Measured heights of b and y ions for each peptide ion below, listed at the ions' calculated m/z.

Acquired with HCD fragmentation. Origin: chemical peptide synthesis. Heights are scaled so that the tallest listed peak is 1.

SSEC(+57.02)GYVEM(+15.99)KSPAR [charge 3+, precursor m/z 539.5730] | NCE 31
[175.0713,0.355] b2
[175.1190,0.116] y1
[304.1139,0.073] b3
[343.2088,0.321] y3
[353.1892,0.237] y6++
[417.7105,0.119] y7++
[430.2408,0.576] y4
[467.2448,0.367] y8++
[548.7764,0.173] y9++
[558.3358,0.212] y5
[577.2872,0.936] y10++
[657.3025,1.000] y11++
[705.3712,0.144] y6
[721.8238,0.493] y12++
[765.3398,0.143] y13++
[834.4138,0.328] y7
[933.4822,0.182] y8
[1096.5455,0.024] y9
[1153.5670,0.069] y10

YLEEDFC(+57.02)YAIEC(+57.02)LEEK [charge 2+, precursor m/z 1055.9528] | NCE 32
[147.1128,0.152] y1
[276.1554,0.312] y2
[277.1547,1.000] b2
[405.1980,0.212] y3
[406.1973,0.386] b3
[518.2820,0.165] y4
[650.2668,0.188] b5
[678.3127,0.605] y5
[807.3553,0.715] y6
[920.4393,0.634] y7
[991.4765,0.700] y8
[1154.5398,0.525] y9
[1314.5704,0.578] y10
[1461.6389,0.268] y11
[1576.6658,0.205] y12
[1706.7076,0.159] b13

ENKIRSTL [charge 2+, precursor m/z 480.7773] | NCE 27
[132.1019,0.126] y1
[233.1496,0.100] y2
[244.0928,0.156] b2
[320.1816,0.029] y3
[321.1901,0.017] b5++
[359.2345,0.411] y6++
[364.7061,0.025] b6++
[372.1878,0.049] b3
[415.2299,0.585] b7++
[416.2560,0.882] y7++
[476.2827,0.777] y4
[485.2718,0.091] b4
[589.3668,1.000] y5
[641.3729,0.042] b5
[717.4617,0.581] y6
[728.4050,0.041] b6
[829.4526,0.097] b7
[831.5047,0.033] y7